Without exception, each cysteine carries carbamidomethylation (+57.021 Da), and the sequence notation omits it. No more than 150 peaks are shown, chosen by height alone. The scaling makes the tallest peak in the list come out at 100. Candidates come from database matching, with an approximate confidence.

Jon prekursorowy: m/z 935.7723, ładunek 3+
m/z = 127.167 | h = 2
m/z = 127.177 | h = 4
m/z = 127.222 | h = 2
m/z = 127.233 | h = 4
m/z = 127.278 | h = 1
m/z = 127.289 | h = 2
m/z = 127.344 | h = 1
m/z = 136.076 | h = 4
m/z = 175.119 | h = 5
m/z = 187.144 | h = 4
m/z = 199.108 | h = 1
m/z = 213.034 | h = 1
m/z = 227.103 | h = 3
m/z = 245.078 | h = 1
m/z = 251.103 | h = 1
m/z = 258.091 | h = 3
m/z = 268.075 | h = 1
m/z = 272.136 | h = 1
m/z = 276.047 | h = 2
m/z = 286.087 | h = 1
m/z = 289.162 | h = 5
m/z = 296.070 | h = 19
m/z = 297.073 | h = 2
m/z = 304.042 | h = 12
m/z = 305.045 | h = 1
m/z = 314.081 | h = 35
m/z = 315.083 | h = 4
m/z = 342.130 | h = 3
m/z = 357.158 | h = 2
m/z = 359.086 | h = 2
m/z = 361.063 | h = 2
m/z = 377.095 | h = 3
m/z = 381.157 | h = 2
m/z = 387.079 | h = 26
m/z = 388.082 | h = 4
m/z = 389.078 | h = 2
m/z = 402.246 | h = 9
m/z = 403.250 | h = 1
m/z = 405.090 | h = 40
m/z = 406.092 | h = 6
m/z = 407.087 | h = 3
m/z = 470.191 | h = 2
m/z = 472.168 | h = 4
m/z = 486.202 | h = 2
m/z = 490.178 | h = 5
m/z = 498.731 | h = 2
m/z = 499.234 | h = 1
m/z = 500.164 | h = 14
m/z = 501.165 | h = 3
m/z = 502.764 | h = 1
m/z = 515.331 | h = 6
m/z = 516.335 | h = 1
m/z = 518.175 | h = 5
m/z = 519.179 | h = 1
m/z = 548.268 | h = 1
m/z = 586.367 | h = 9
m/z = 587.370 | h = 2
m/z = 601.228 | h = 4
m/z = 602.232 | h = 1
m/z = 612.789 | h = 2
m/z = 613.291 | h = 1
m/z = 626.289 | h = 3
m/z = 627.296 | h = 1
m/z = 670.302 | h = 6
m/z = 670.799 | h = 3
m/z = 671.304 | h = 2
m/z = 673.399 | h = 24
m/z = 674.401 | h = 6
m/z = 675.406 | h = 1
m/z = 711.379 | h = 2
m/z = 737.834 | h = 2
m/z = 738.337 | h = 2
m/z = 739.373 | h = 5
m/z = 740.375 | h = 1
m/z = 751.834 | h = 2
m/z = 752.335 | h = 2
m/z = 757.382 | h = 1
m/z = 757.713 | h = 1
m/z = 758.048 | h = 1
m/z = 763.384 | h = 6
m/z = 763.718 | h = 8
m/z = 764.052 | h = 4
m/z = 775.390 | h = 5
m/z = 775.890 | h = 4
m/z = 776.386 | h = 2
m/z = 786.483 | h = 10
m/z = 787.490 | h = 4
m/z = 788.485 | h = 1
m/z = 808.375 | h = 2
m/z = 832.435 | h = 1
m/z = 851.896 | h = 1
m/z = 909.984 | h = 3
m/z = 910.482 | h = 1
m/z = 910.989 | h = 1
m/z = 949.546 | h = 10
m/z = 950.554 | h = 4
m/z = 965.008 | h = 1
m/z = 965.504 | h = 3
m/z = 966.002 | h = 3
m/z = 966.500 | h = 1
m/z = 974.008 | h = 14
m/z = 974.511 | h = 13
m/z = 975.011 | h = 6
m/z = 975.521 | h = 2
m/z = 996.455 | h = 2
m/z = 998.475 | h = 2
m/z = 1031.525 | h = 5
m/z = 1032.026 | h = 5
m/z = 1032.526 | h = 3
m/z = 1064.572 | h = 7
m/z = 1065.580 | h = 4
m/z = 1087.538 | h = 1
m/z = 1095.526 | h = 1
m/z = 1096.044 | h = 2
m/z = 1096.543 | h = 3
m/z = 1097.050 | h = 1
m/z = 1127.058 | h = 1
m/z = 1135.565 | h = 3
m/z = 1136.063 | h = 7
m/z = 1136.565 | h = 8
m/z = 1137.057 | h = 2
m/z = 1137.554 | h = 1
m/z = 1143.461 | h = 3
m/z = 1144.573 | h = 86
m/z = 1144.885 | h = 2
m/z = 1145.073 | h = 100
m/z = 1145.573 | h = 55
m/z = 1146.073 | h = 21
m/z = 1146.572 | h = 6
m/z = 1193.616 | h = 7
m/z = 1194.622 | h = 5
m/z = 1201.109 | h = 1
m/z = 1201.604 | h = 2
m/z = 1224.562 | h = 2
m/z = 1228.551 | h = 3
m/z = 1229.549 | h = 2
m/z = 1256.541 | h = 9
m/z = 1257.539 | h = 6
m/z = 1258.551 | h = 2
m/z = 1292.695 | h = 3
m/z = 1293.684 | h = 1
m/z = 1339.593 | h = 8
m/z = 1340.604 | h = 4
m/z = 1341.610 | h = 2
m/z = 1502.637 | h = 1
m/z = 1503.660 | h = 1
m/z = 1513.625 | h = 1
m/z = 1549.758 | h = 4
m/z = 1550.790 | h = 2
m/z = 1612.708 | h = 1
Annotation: -
ID: not identified

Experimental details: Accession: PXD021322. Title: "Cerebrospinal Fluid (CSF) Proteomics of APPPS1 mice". The analysed material came from Mus musculus. Conditions of this sample: material: cerebrospinal fluid; time: adult. Protease used: trypsin. The instrument in this experiment was Q Exactive; ions were fragmented by HCD.